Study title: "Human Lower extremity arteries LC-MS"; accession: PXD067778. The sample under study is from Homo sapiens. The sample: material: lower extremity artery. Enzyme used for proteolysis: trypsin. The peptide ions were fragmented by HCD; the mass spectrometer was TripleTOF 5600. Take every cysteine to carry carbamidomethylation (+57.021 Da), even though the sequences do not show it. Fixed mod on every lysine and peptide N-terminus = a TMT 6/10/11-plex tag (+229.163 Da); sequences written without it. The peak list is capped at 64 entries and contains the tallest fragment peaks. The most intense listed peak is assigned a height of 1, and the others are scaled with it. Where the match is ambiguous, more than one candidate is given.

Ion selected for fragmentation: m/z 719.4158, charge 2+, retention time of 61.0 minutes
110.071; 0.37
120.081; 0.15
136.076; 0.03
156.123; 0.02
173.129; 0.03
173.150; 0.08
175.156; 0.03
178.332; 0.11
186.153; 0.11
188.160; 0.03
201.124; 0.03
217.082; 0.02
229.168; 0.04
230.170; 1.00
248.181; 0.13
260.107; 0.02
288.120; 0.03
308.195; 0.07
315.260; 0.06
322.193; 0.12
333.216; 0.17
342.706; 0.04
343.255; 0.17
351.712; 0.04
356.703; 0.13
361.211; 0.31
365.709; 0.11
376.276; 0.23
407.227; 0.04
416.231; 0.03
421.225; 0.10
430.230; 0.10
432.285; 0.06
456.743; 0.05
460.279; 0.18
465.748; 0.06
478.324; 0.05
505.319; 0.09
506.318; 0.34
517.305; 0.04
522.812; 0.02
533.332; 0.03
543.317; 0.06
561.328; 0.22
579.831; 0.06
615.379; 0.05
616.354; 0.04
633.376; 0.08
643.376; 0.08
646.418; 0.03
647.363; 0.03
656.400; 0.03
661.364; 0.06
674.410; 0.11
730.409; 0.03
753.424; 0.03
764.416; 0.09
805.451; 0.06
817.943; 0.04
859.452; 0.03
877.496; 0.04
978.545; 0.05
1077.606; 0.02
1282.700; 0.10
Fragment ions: {"y1": 376.28, "y2": 505.32, "y3": 633.38, "y4": 764.42, "y5": 877.50, "y6": 978.55, "y7": 1077.61, "b1": 361.21, "b2": 460.28, "b3": 561.33, "b4": 674.41, "b5": 805.45, "y3-NH3": 616.35, "b3-H2O": 543.32, "b4-H2O": 656.40, "a1": 333.22, "a2": 432.29, "a3": 533.33, "a4": 646.42, "intact tag": 230.17}
Leading candidate: MVTLMQEK 0.99
Mods: only the fixed ones | Formula: C57[13C]8H114N12[15N]2O17S2 | Cleavages seen: 7 of 7 | Neutral mass: 1436.817 Da